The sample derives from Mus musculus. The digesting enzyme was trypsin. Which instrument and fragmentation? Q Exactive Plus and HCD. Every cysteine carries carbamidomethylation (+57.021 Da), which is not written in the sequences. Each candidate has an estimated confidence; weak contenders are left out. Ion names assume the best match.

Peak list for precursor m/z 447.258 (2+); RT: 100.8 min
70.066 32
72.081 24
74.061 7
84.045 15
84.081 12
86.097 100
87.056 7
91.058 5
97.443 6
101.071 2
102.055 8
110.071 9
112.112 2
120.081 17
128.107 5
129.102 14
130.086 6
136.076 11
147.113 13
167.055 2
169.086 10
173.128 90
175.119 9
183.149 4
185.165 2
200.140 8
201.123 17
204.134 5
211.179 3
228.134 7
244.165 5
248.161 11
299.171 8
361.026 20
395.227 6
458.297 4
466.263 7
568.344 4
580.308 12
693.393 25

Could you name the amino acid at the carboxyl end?
Lysine, symbol K.

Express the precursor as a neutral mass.
The expression (m/z − 1.00728) × 2 evaluates to 892.501 Da.

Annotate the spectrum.
y1+ +K (147.113), y2+ +T (248.161), y3+ +F (395.227), y4+ +A (466.263), y5+ +N (580.308), y6+ +L (693.393), b2+ +SL (201.123), y1-H2O+ (129.102), y1-NH3+ (130.086), a2+ (173.128), int(LN-CO) (200.140), int(LN) (228.134), int(LNA) (299.171), T immonium (74.061), K-NH3 immonium (84.081), L/I immonium (86.097), N immonium (87.056), F immonium (120.081)

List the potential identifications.
SLLNAFTK, almost certain